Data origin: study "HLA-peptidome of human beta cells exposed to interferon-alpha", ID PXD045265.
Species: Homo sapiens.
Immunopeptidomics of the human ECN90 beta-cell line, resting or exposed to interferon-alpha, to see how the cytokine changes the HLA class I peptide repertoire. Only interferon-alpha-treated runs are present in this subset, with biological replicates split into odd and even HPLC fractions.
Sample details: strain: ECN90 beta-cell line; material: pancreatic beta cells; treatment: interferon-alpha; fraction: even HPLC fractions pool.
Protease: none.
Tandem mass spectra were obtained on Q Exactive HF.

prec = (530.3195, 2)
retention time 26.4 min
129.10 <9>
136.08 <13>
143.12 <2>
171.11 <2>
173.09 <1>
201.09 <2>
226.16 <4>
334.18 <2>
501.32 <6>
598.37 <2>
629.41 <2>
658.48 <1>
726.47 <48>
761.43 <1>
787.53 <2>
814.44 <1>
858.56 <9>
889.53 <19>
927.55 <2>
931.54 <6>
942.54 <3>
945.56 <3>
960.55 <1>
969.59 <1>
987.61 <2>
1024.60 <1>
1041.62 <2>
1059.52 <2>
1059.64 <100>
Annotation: 501.32 y4, 629.41 y5 +K, 726.47 y6 +P, 889.53 y7 +Y, 171.11 b2 +GL, 334.18 b3 +Y, 129.10 y1-H2O, 143.12 a2, 1059.64 p, 136.08 Y immonium
Possible sequences:
* GLYPKPRTK - high
Organism: Homo sapiens; Measured neutral mass: 1058.624 Da; Order taken from the database: G1-L2, P6-K9